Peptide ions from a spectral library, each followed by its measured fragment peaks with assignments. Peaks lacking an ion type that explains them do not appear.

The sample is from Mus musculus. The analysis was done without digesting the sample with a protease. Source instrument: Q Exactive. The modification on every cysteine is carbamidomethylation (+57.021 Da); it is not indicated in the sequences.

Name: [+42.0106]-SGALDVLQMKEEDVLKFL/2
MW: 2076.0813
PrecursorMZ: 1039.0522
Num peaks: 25
101.07 7 imm. Q
120.08 69 imm. F
169.06 12 b2-H2O
187.07 11 b2
242.19 39 int. LK
258.11 93 b3
279.17 14 y2
357.18 17 int. GALD
371.19 33 b4
407.26 30 y3
468.21 18 b5-H2O
486.22 100 b5
520.35 12 y4
585.29 90 b6
698.37 37 b7
729.84 7 b13²⁺
957.47 26 b9
964.48 6 b17-H2O²⁺
965.00 12 b17-NH3²⁺
973.48 45 b17²⁺
1030.53 7 precursor-NH3²⁺
1214.62 17 b11
1251.66 8 y10
1458.66 39 b13
1670.80 9 b15
Probability: 99%

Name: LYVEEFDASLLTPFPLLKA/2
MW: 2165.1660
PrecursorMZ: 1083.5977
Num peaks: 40
120.08 26 imm. F
136.08 35 imm. Y
201.12 10 y2-NH3
211.14 9 int. PL
218.15 36 y2
229.12 17 int. VE
242.19 13 int. LK
249.16 52 a2
259.09 5 int. EE
263.14 5 int. YV
277.15 78 b2
324.23 14 int. PLL
331.23 12 y3
342.18 4 int. PFP
358.16 17 int. VEE
376.22 22 b3
392.18 5 int. YVE
406.16 5 int. EEF
452.32 14 int. PLLK
455.26 10 int. PFPL
505.27 17 b4
541.37 89 y5
568.35 18 int. PFPLL
634.31 10 b5
696.45 14 int. PFPLLK
781.37 4 b6
785.49 100 y7
868.53 5 y8-H2O
886.53 66 y8
967.44 12 b8
999.62 27 y9
1036.46 15 b9-H2O
1054.47 5 b9
1112.70 34 y10
1149.55 7 b10-H2O
1199.73 65 y11
1270.77 35 y12
1280.62 7 b11
1385.80 36 y13
1532.86 44 y14
Probability: 90%

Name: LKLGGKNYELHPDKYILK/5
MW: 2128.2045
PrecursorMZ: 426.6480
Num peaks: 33
110.07 26 imm. H
129.10 100 y1-H2O
130.09 11 y1-NH3
136.08 22 imm. Y
147.11 15 y1
186.12 4 int. GK
199.18 9 int. IL-CO
227.17 3 int. IL
242.19 8 b2
251.15 5 int. LH
260.20 11 y2
341.18 5 int. PDK
373.28 6 y3
536.35 3 y4
573.31 4 y14³⁺
617.33 4 int. PDKYI
664.44 3 y5
730.41 3 int. PDKYIL
779.47 4 y6
876.51 50 y7
1013.58 6 y8
1126.65 8 y9
1237.69 3 y10-H2O
1255.70 6 y10
1418.76 7 y11
1515.76 5 y12-NH3
1532.80 7 y12
1756.92 5 b15
1774.94 65 y15
1888.03 24 y16
1999.10 16 y17-NH3
2016.12 17 y17
2129.20 65 precursor
Probability: 99%